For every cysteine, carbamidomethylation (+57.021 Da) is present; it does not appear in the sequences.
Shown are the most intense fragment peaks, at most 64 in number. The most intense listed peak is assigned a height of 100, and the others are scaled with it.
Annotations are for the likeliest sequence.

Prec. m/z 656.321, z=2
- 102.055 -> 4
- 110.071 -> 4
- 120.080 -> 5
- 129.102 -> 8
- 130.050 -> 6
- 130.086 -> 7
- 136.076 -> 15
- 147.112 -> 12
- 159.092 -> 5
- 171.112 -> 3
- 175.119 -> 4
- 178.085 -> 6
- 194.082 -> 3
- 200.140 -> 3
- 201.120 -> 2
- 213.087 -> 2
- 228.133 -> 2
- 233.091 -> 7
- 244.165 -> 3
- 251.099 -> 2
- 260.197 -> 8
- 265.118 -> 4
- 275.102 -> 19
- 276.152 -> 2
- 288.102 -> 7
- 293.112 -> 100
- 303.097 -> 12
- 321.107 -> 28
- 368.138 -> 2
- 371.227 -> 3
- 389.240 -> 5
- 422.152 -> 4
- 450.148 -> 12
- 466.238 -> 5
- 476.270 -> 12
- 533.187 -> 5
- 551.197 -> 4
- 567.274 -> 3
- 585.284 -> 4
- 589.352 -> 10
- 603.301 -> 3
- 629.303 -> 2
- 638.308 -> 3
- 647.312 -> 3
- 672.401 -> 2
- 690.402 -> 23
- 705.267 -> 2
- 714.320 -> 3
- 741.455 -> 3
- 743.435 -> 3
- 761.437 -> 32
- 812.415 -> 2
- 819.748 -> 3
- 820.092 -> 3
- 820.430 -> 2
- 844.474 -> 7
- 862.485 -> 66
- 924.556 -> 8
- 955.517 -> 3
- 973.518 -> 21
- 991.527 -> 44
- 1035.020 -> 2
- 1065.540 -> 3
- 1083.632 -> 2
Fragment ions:
E immonium: 102.055
y1-H2O: 129.102
a1: 130.050
y1-NH3: 130.086
Y immonium: 136.076
y1: 147.112
y2: 260.197
a2: 293.112
b2-H2O: 303.097
b2: 321.107
y3-H2O: 371.227
y3: 389.240
a3: 422.152
b3: 450.148
y4: 476.270
b4-H2O: 533.187
b4: 551.197
y5: 589.352
precursor-H2O++: 647.312
y6: 690.402
b6-H2O: 705.267
y7: 761.437
y8-H2O: 844.474
y8: 862.485
y9-H2O: 973.518
y9: 991.527
Best candidate: [Acetyl]-DYETATLSEIK
Confidence: 99%
Other contenders: none
Modifications: acetylation on the N-terminus
Elemental formula: C57H90N12O23
Share of listed intensity explained: 76%
Precursor neutral mass: 1310.627 Da
Residues the ladder does not order: D1-Y2

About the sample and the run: The sample comes from Homo sapiens. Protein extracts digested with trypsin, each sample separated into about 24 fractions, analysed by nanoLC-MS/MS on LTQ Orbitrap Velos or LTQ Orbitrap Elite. Cleavage enzyme: trypsin. Fragmentation was done with HCD.